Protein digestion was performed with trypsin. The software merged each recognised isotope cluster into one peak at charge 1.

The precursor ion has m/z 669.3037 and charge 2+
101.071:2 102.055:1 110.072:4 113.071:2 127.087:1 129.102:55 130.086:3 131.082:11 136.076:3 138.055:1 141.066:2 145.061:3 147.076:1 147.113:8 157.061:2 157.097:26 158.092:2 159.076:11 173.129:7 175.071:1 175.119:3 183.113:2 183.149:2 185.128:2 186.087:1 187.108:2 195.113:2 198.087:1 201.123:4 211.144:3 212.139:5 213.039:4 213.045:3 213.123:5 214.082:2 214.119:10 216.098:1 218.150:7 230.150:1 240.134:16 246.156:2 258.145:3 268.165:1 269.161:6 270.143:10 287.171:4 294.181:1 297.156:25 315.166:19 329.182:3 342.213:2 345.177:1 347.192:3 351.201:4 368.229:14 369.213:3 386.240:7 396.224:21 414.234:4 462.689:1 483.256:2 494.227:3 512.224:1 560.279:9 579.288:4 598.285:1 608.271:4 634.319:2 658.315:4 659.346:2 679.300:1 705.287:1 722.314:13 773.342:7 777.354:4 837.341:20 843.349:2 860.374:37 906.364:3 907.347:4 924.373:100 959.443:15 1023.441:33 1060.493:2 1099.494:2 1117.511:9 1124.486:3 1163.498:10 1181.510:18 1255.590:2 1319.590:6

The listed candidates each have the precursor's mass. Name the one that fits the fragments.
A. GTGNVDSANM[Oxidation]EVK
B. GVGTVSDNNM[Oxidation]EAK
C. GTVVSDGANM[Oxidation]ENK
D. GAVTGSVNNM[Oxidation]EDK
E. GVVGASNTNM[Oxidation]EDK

B, peptide GVGTVSDNNM[Oxidation]EAK.

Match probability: 0.99
Labelled peaks: y1 = 147.113, y2 = 218.150, y3 = 347.192, y4 = 494.227, y5 = 608.271, y6 = 722.314, y7 = 837.341, y8 = 924.373, y8 2+ = 462.689, y9 = 1023.441, y9 2+ = 512.224, y10 = 1124.486, y11 = 1181.510, b2 = 157.097, b3 = 214.119, b4 = 315.166, b5 = 414.234, y1-NH3 = 130.086, y2-NH3 = 201.123, y3-H2O = 329.182, y6-CH4SO = 658.315, y6-NH3 = 705.287, y7-CH4SO = 773.342, y8-CH4SO = 860.374, y8-H2O = 906.364, y8-NH3 = 907.347, y9-CH4SO = 959.443, y10-CH4SO = 1060.493, y11-CH4SO = 1117.511, y11-H2O = 1163.498, b4-H2O = 297.156, b5-H2O = 396.224, b6-H2O = 483.256, b7-H2O = 598.285, a2 = 129.102, a4 = 287.171, a5 = 386.240, internal GT-CO = 131.082, internal GT-H2O = 141.066, internal GT = 159.076, internal VS = 187.108, internal VGT-H2O = 240.134, internal VGT = 258.145, internal GTVS = 345.177, Imm-E = 102.055